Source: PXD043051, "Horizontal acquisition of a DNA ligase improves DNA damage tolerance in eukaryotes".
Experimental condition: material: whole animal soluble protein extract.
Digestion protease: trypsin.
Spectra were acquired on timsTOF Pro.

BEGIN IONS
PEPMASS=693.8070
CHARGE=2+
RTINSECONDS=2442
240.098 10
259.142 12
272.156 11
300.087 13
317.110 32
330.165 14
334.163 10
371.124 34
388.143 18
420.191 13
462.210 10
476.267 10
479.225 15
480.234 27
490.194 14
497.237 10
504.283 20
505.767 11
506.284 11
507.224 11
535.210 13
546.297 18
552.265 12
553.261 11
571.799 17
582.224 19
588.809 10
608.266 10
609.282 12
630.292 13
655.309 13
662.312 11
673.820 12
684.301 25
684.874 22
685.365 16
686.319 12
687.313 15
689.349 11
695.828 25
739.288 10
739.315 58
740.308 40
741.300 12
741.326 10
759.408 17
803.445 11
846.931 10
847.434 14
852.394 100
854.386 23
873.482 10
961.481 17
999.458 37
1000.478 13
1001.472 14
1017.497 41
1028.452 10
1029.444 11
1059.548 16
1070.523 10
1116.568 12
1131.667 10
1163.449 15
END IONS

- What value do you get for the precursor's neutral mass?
  That works out to 1385.599 Da: (m/z − 1.00728) × 2.

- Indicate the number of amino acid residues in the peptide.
  Residues: 12.

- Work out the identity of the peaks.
  * 479.225 = y4
* 608.266 = y5
* 739.315 = y6
* 852.394 = y7
* 999.458 = y8
* 317.110 = b3
* 388.143 = b4
* 535.210 = b5
* 300.087 = b3-NH3
* 371.124 = b4-NH3
* 630.292 = b6-H2O

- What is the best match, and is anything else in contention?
  SNDAFIMEAC(cam)TK
Chance of being right: 99%
Other contenders: none

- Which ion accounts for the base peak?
  The ion y7 accounts for m/z 852.394: the last 7 residues (IMEACTK), charge 1+.